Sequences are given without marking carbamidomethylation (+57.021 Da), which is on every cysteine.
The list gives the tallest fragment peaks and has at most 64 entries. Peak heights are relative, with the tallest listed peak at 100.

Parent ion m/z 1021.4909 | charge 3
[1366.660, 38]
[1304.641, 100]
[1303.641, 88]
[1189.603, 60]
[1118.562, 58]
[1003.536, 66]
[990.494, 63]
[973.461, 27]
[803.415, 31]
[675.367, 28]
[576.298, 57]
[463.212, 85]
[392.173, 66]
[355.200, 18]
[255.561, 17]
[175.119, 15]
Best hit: SANPEKAEEGGSFLDNINADSLQVLAGCR (90%)
Modified residues: only the fixed ones
Calculated monoisotopic mass: 3061.4411 Da
Precursor mass error: +3.2 ppm
Bond coverage: 10 of 28
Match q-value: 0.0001
Protein: Glutamine--tRNA ligase (glnS, Q9I2U8)
Organism: Pseudomonas aeruginosa
Measured neutral mass: 3061.451 Da
Order not shown by the fragments: S1-I17, S21-L22, G27-C28
What each peak is: 175.119 (y1), 355.200 (int. PEK), 392.173 (y3), 463.212 (y4), 576.298 (y5), 675.367 (y6), 803.415 (y7), 1003.536 (y9), 1118.562 (y10), 1189.603 (y11), 1303.641 (y12), 1304.641 (y12+i)

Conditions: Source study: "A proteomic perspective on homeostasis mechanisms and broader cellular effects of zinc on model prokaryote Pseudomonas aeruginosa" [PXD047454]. The sample was taken from Pseudomonas aeruginosa PAO1. Recorded for this sample: material: cells; medium: M9 minimal medium; time: 16 h (mid-log phase). For digestion, trypsin was used. Which instrument? Q Exactive.